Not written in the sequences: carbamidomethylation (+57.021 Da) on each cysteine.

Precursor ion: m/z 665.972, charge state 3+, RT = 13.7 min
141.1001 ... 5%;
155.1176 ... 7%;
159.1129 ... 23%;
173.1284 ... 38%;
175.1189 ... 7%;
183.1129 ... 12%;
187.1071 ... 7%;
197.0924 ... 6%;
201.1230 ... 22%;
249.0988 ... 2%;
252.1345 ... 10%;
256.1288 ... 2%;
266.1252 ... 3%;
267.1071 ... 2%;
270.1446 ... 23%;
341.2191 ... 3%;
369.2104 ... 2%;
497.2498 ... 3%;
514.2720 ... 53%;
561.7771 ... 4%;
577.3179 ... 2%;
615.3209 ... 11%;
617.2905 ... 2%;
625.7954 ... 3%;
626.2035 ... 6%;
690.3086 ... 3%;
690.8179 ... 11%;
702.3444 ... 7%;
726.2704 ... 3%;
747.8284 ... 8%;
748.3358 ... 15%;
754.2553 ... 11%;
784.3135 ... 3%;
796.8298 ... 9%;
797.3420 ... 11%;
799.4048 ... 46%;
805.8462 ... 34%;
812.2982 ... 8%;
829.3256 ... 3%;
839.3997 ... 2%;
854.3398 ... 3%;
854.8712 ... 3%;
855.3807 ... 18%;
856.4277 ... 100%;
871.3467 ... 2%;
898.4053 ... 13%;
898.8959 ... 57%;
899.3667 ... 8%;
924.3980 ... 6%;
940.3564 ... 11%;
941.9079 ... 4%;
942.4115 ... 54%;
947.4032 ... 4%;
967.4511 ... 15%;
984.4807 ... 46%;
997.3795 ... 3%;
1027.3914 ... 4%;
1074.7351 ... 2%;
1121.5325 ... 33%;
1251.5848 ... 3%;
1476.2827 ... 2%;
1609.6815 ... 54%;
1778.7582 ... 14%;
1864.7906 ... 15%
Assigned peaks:
159.1129  internal SV-CO
173.1284  a2
175.1189  y1
183.1129  b2-H2O
187.1071  internal SV
201.1230  b2
249.0988  internal EH-H2O
266.1252  internal HQ
267.1071  internal EH
270.1446  b3-H2O
369.2104  b4-H2O
497.2498  y4-NH3
514.2720  y4
615.3209  y5
617.2905  y11-NH3^2
625.7954  y11^2
690.3086  y12^2
702.3444  y6
747.8284  y13^2
796.8298  y14-NH3^2
799.4048  y7
839.3997  y8-NH3
854.8712  y15^2
856.4277  y8
898.4053  y16^2
941.9079  y17^2
967.4511  y9-NH3
984.4807  y9
1121.5325  y10
1609.6815  y14
1778.7582  y16-NH3
1864.7906  y17-H2O
Leading candidate: LSSVDDEEHQGPSTPQNR (99%)
Molecular formula: C80H126N26O34; Theoretical neutral mass: 1994.8930 Da; Intensity explained: 65%; Bonds covered: 15 of 17; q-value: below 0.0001; Protein match: Uncharacterized protein (SMACR_04858, A0A8S9A0I2); Specificity: one end was not made by the enzyme; Residues whose order the peaks leave open: P15-N17

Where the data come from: The sample was obtained from Sordaria macrospora. The proteins were cleaved with trypsin.